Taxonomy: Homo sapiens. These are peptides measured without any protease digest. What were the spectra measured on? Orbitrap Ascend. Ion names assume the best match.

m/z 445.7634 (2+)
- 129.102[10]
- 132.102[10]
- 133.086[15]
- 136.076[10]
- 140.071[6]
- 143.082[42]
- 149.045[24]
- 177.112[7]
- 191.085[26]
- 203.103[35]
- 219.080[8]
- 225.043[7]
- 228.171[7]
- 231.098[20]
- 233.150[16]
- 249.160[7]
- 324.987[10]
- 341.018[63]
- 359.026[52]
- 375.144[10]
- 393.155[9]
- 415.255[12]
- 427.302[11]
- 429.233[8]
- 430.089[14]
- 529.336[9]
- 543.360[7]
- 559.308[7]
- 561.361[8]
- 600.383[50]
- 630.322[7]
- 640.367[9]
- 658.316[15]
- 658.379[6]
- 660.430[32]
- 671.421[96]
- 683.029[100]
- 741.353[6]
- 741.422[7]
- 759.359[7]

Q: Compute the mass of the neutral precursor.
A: 889.512 Da, where the mass equals 2 times (m/z − 1.00728).

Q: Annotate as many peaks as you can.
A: 132.102 -> y1 | 233.150 -> y2 | 561.361 -> y5 | 660.430 -> y6 | 231.098 -> b2 | 559.308 -> b5 | 658.379 -> b6 | 415.255 -> y4-H2O | 640.367 -> b6-H2O | 741.422 -> b7-H2O | 203.103 -> a2

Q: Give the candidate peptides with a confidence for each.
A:
  TEVKTVTI	0.99